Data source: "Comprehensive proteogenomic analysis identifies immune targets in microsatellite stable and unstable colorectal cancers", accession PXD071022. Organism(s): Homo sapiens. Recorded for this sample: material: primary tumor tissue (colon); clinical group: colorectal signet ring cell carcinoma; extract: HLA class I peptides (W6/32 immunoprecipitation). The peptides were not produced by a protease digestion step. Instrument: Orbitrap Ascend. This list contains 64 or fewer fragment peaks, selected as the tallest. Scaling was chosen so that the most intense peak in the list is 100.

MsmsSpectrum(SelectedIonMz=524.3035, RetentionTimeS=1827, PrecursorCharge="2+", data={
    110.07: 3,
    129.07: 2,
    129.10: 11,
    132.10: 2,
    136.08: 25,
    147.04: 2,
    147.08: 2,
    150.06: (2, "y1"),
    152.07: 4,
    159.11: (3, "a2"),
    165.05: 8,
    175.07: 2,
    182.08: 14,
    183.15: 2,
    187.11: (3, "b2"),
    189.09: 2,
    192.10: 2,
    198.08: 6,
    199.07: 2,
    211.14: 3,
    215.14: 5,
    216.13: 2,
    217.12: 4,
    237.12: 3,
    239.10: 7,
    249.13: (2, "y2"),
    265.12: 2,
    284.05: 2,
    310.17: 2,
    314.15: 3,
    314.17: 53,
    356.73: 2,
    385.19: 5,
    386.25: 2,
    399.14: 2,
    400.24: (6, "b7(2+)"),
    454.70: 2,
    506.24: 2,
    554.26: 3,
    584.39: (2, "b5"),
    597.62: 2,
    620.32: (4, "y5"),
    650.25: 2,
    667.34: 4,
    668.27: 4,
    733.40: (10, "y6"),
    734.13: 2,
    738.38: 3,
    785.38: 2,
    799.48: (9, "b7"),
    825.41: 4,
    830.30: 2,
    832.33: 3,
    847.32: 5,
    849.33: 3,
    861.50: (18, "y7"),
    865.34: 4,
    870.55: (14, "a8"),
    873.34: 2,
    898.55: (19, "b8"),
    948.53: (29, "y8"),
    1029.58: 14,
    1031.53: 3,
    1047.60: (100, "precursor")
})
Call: VSKLRSQVM [99%]
Modifications: none; Chemical formula: C44H82N14O13S; Theoretical neutral mass: 1046.5906 Da; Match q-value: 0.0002; From protein: Nonsense-mediated mRNA decay factor SMG9 (SMG9, Q9H0W8); Location: 470-478; Species: Homo sapiens; Precursor neutral mass: 1046.592 Da; Stretches of unproven order: S6-Q7